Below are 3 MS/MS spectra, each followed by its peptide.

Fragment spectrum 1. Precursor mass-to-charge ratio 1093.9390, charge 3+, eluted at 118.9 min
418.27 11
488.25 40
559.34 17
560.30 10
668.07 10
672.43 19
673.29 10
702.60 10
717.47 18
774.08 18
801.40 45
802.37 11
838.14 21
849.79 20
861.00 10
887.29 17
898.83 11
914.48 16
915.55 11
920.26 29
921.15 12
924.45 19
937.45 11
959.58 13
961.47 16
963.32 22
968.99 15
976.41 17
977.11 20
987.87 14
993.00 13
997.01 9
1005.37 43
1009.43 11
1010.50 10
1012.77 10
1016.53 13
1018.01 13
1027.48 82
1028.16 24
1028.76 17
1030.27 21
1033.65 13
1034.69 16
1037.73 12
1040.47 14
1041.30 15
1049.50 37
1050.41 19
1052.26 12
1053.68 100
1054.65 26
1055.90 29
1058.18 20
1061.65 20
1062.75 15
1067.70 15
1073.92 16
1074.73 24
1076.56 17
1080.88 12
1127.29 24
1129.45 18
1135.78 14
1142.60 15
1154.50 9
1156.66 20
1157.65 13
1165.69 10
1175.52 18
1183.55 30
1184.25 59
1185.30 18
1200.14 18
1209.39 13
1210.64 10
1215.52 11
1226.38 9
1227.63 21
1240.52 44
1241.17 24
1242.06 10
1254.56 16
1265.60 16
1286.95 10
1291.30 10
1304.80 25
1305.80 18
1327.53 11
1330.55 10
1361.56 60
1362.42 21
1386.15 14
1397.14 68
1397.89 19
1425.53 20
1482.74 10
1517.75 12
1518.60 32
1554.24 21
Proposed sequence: [TMTpro]-IGVGAPVYMAAVLEYLTAEILELAGNAAR
Confidence: 0.99
Source protein: Core histone macro-H2A.1 (MACROH2A1, O75367) | Protein positions: 41-69 | Organism: Homo sapiens
Peak annotations:
1053.68,b18-H2O 2+
1027.48,y10
1397.14,b24 2+
1361.56,b23 2+
801.40,y8
1240.52,b21 2+
488.25,y5
1183.55,b20 2+
920.26,b15 2+
1304.80,b22 2+
1127.29,b19 2+
1241.17,y23 2+
1227.63,y12
1061.65,b8
1425.53,b25 2+
1156.66,y11
672.43,y7
559.34,y6
914.48,y9
1157.65,y11 M+1
1517.75,b27 2+
915.55,y9 M+1
802.37,y8 M+1
418.27,b1
1210.64,y12-NH3
673.29,y7 M+1

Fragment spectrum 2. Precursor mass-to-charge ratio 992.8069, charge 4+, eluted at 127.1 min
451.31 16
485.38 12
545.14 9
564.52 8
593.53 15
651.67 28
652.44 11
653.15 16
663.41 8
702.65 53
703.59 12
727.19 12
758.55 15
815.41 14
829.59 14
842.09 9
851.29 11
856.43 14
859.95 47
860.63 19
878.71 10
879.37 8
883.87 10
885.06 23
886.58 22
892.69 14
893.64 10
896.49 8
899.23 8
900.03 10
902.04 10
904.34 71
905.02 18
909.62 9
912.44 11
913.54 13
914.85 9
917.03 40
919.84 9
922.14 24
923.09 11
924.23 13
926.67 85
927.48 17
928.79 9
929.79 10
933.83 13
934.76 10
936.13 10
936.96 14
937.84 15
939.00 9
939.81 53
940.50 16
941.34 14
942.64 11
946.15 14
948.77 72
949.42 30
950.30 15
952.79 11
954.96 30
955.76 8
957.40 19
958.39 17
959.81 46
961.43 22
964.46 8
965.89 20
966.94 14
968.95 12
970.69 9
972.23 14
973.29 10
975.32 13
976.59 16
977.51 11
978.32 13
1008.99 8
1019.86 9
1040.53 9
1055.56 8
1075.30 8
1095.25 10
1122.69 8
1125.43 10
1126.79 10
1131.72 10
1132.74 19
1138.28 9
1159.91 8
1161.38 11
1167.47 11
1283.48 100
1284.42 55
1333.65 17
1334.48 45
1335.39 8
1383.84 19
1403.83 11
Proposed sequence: [TMTpro]-NILIATGSEVTPFPGITIDEDTIVSSTGALSLK[TMTpro]
Confidence: 0.90
Source protein: Dihydrolipoyl dehydrogenase, mitochondrial (DLD, P09622) | Protein positions: 178-210 | Organism: Homo sapiens
Peak annotations:
1283.48,y22 2+
702.65,b11 2+
1333.65,y23 2+
451.31,y1
758.55,b4
829.59,b5
892.69,y6
1403.83,b11
1161.38,y20 2+
893.64,y6 M+1
1122.69,b19 2+
564.52,y2

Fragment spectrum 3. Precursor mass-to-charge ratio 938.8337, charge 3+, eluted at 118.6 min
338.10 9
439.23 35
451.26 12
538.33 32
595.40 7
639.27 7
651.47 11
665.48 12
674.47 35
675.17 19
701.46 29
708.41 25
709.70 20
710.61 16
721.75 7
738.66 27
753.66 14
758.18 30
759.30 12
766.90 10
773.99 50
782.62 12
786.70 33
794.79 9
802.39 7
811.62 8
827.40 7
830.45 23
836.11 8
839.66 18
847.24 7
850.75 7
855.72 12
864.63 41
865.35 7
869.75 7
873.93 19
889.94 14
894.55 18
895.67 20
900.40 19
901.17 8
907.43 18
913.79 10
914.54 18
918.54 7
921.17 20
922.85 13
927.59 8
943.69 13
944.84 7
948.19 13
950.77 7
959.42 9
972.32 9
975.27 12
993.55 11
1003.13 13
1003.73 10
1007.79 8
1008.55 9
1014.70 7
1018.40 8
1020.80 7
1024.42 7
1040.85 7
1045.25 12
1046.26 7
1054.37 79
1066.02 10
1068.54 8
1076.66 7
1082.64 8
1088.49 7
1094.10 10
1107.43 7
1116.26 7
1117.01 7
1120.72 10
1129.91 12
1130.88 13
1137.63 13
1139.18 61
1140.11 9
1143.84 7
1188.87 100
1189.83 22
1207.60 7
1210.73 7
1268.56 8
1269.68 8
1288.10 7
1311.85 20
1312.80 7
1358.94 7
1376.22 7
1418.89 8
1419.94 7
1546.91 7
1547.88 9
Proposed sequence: [TMTpro]-IDLIAIADFAAGAMENWGLVTYR
Confidence: 0.90
Source protein: Puromycin-sensitive aminopeptidase (NPEPPS, P55786) | Protein positions: 305-327 | Organism: Homo sapiens
Peak annotations:
1188.87,b20 2+
1054.37,b17 2+
1139.18,b19 2+
773.99,b13 2+
439.23,y3
674.47,b10 2+
538.33,y4
738.66,b12 2+
708.41,y6
830.45,b5 or b14-H2O 2+
1311.85,b22-H2O 2+
894.55,y7
839.66,b14 2+
1137.63,y9
943.69,b6
1045.25,b17-H2O 2+
651.47,y5
338.10,y2
1008.55,y8
1418.89,b11
1082.64,b18 2+
1268.56,y10
927.59,y17-H2O 2+
1546.91,b13
944.84,b6 M+1
1014.70,b7
1419.94,b11 M+1

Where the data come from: Species: Homo sapiens. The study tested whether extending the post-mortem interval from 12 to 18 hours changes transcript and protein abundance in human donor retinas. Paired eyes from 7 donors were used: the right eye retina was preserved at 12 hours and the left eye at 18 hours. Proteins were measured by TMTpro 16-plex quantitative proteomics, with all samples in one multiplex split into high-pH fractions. Recorded for this sample: material: retina (macular punch inferior to fovea); mixed in multiplex: post-mortem interval 12 h and 18 h, 7 donors; fraction: high pH fraction 90% acetonitrile. Digestion was done with trypsin. Mass spectrometer: Orbitrap Eclipse. Fragmentation method: CID. MS2 resolution: low (0.5 m/z tolerance).